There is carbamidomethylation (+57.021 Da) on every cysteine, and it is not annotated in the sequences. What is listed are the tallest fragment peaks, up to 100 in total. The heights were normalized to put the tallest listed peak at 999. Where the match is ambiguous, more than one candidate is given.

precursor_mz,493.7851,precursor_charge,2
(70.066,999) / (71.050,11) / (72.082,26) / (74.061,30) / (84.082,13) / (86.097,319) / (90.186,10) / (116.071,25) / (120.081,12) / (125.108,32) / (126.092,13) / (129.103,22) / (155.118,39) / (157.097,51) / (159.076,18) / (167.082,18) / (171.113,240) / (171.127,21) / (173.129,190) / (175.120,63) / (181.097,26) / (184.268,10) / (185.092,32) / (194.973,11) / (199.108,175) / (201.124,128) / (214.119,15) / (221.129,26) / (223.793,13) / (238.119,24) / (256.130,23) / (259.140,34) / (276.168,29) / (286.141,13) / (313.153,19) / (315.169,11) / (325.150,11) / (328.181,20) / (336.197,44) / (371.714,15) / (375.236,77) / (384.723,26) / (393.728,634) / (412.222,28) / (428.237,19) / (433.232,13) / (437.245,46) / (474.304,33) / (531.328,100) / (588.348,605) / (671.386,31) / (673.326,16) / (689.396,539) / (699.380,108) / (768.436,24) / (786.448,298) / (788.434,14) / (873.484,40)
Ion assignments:
| m/z | ion |
|---|---|
| 70.066 | immonium P |
| 72.082 | immonium V |
| 74.061 | immonium T |
| 86.097 | immonium L/I |
| 129.103 | int. GV-CO |
| 157.097 | int. GV |
| 159.076 | int. TG |
| 167.082 | int. SP-H2O |
| 171.113 | int. PT-CO |
| 173.129 | a2 |
| 175.120 | y1 |
| 181.097 | int. PT-H2O |
| 185.092 | int. SP |
| 199.108 | int. PT |
| 201.124 | b2 |
| 214.119 | int. GGV |
| 238.119 | int. PTG-H2O |
| 256.130 | int. PTG |
| 259.140 | y2-NH3 |
| 276.168 | y2 |
| 286.141 | int. SPT |
| 313.153 | int. PTGG |
| 315.169 | int. TGGV |
| 336.197 | y7-H2O²⁺ |
| 375.236 | y3 |
| 384.723 | y8-H2O²⁺ |
| 393.728 | y8²⁺ |
| 412.222 | int. PTGGV |
| 428.237 | y9-H2O²⁺ |
| 437.245 | y9²⁺ |
| 474.304 | y4 |
| 531.328 | y5 |
| 588.348 | y6 |
| 671.386 | y7-H2O |
| 689.396 | y7 |
| 768.436 | y8-H2O |
| 786.448 | y8 |
| 873.484 | y9 |
Ranking:
1. LSPTGGVVTR (99%)
Modifications: none
Calculated mass: 985.5556 Da
Explained intensity: 92%
Protein's organism: Gibberella zeae
Neutral mass: 985.556 Da

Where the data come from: The biological source of the sample is Fusarium graminearum. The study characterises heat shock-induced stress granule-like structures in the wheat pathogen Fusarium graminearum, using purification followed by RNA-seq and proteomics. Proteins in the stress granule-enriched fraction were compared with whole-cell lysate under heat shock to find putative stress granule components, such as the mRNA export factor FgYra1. The sample: extract: stress granule-enriched fraction. Proteins were proteolysed with trypsin. The experiment used Q Exactive as its mass spectrometer.